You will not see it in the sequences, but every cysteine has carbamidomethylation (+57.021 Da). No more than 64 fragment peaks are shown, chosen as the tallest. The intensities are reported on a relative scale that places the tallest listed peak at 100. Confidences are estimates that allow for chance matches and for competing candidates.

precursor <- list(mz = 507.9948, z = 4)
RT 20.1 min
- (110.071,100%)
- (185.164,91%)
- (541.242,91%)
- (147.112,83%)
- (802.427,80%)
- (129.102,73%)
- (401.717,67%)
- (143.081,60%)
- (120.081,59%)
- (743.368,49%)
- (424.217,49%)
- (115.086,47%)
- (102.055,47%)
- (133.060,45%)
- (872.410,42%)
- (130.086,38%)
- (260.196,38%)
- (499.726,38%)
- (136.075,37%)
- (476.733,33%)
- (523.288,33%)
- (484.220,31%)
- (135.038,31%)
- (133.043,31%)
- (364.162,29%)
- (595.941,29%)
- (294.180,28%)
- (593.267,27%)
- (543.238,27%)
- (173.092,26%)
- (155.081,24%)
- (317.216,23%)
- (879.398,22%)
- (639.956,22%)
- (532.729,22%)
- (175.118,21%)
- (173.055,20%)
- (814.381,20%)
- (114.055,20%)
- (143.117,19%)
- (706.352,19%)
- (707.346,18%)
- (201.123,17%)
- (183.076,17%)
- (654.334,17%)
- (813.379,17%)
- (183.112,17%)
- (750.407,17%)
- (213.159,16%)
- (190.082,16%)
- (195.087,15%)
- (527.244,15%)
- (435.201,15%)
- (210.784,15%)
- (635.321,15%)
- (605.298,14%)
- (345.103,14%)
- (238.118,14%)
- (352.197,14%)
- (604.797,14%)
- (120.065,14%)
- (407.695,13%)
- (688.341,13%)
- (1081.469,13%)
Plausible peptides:
  TGVHHYTGNNIELGTACGK, probability 0.90
Modified residues: only the fixed ones | Formula: C85H133N27O29S | Calculated mass: 2027.9483 Da | Precursor mass error: +0.9 ppm | Backbone bonds with an ion: 7 of 18 | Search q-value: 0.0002 | Measured neutral mass: 2027.950 Da | Order not fixed by the main ion series: T1-N9, I11-E12, G14-T15, C17-G18
Assigned peaks:
147.112: y1
364.162: y3
435.201: y4
593.267: y6
706.352: y7
484.220: b9^2+
1081.469: b10
541.242: b10^2+
129.102: y1-H2O
130.086: y1-NH3
688.341: y7-H2O
532.729: b10-NH3^2+
102.055: imm. E
110.071: imm. H
133.043: imm. C(cam)
136.075: imm. Y
Likely also present: AAEGYVGGYK (2+, m/z 507.75): b2 143.081, y4 424.217, y5 523.288, y7 743.368, y8 872.410

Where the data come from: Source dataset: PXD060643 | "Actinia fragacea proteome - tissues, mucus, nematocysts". The sample was prepared from Actinia fragacea. Protein digestion was performed with trypsin. MS used: Q Exactive HF.